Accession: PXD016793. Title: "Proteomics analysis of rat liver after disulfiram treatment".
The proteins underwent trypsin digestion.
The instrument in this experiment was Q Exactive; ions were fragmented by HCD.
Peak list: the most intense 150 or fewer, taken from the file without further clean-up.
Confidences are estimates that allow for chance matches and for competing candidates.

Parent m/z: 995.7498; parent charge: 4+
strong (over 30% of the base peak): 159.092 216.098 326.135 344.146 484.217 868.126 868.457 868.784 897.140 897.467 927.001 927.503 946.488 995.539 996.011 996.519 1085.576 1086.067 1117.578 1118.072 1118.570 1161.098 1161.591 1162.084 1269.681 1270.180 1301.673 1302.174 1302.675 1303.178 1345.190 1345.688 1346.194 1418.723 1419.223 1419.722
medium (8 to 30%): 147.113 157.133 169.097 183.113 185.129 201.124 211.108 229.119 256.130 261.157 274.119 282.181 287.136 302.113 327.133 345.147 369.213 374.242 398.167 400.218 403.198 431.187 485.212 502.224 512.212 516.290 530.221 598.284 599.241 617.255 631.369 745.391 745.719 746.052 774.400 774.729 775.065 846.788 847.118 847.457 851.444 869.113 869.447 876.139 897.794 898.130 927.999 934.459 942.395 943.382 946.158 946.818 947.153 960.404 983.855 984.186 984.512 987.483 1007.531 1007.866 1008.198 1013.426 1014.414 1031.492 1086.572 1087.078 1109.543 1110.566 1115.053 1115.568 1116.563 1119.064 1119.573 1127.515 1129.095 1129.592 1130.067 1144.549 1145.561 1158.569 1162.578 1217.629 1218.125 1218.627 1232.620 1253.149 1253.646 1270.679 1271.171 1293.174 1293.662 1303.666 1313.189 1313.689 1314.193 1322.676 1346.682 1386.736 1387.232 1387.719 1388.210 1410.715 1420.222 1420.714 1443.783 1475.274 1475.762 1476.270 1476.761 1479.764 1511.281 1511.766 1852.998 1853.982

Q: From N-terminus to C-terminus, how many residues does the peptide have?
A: Residues: 36.

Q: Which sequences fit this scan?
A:
  EVDWSQNTAIFSPAISPM(ox)HPGEGLVLRPLC(cam)TADLNK 99%

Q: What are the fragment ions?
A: 147.113: y1+ | 157.133: internal-AI-CO | 159.092: imm W | 169.097: internal-PA | 185.129: internal-AI | 201.124: a2+ | 211.108: b2-H2O+ | 216.098: internal-SQ | 229.119: b2+ | 256.130: internal-SPA | 261.157: y2+ | 274.119: internal-WS | 282.181: internal-PAI | 287.136: internal-NTA | 302.113: internal-DW | 326.135: b3-H2O+ | 344.146: b3+ | 345.147: b3+ isotope | 369.213: internal-SPAI | 374.242: y3+ | 400.218: internal-NTAI | 403.198: internal-FSPA | 431.187: internal-SQNT | 512.212: b4-H2O+ | 530.221: b4+ | 599.241: b5-H2O+ | 617.255: b5+ | 745.391: y20+++ | 745.719: y20+++ isotope | 746.052: y20+++ 2nd isotope | 774.400: y21+++ | 774.729: y21+++ isotope | 775.065: y21+++ 2nd isotope | 868.126: y24+++ | 868.457: y24+++ isotope | 868.784: y24+++ 2nd isotope | 869.113: y24+++ 3rd isotope | 897.140: y25+++ | 897.467: y25+++ isotope | 897.794: y25+++ 2nd isotope | 898.130: y25+++ 3rd isotope | 927.001: y17++ | 927.503: y17++ isotope | 927.999: y17++ 2nd isotope | 934.459: y8+ | 942.395: b8-H2O+ | 943.382: b8-NH3+ | 946.158: y26+++ | 946.488: y26+++ isotope | 946.818: y26+++ 2nd isotope | 947.153: y26+++ 3rd isotope | 960.404: b8+ | 983.855: y27+++ | 984.186: y27+++ isotope | 984.512: y27+++ 2nd isotope | 1007.531: y28+++ | 1007.866: y28+++ isotope | 1008.198: y28+++ 2nd isotope | 1013.426: b9-H2O+ | 1014.414: b9-NH3+ | 1085.576: y20-CH4SO++ | 1117.578: y20++ | 1118.072: y20++ isotope | 1118.570: y20++ 2nd isotope | 1119.064: y20++ 3rd isotope | 1127.515: b10-NH3+ | 1129.095: y21-CH4SO++ | 1129.592: y21-CH4SO++ isotope | 1144.549: b10+ | 1145.561: b10+ isotope | 1161.098: y21++ | 1161.591: y21++ isotope | 1162.084: y21++ 2nd isotope | 1162.578: y21++ 3rd isotope | 1217.629: y22++ | 1218.125: y22++ isotope | 1218.627: y22++ 2nd isotope | 1253.149: y23++ | 1253.646: y23++ isotope | 1269.681: y24-CH4SO++ | 1270.180: y24-CH4SO++ isotope | 1270.679: y24-CH4SO++ 2nd isotope | 1271.171: y24-CH4SO++ 3rd isotope | 1301.673: y24++ | 1302.174: y24++ isotope | 1302.675: y24++ 2nd isotope | 1303.178: y24++ 3rd isotope | 1313.189: y25-CH4SO++ | 1313.689: y25-CH4SO++ isotope | 1314.193: y25-CH4SO++ 2nd isotope | 1345.190: y25++ | 1345.688: y25++ isotope | 1346.194: y25++ 2nd isotope | 1386.736: y26-CH4SO++ | 1387.232: y26-CH4SO++ isotope | 1418.723: y26++ | 1419.223: y26++ isotope | 1419.722: y26++ 2nd isotope | 1420.222: y26++ 3rd isotope | 1475.274: y27++ | 1852.998: y17+

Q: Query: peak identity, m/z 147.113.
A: m/z 147.113 represents y1+, namely the last residue (K), charge 1+.

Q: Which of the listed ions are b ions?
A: b2, b3, b4, b5, b8 and b10.

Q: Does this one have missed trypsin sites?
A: There are none.

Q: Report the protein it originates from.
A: Glucosamine 6-phosphate N-acetyltransferase (Gnpnat1, A0A8I6AKF3), residues 16 to 51.